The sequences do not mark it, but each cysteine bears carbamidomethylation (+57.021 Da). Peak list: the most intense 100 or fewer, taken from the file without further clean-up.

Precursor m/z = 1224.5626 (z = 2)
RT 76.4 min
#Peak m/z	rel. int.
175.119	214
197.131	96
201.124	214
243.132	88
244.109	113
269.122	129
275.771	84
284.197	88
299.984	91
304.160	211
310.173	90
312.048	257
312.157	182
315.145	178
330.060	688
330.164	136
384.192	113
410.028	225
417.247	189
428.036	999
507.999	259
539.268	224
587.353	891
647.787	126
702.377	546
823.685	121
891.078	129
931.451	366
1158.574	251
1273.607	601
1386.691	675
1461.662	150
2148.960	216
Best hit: ELAGWMCDVLDNINDDAVIER
Assignment confidence: 0.99
Could also be: none in contention
Chemical formula: C103H162N28O37S2; Calculated monoisotopic mass: 2447.1097 Da; Cleavages seen: 10 of 20; Observed mass: 2447.111 Da
Fragment annotation: 175.119 y1 | 304.160 y2 | 417.247 y3 | 587.353 y5 | 702.377 y6 | 931.451 y8 | 1158.574 y10 | 1273.607 y11 | 1386.691 y12 | 243.132 b2 | 539.268 b5-H2O | 244.109 int. GW | 284.197 int. AVI | 315.145 int. AGW

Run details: The peptides result from digestion with trypsin.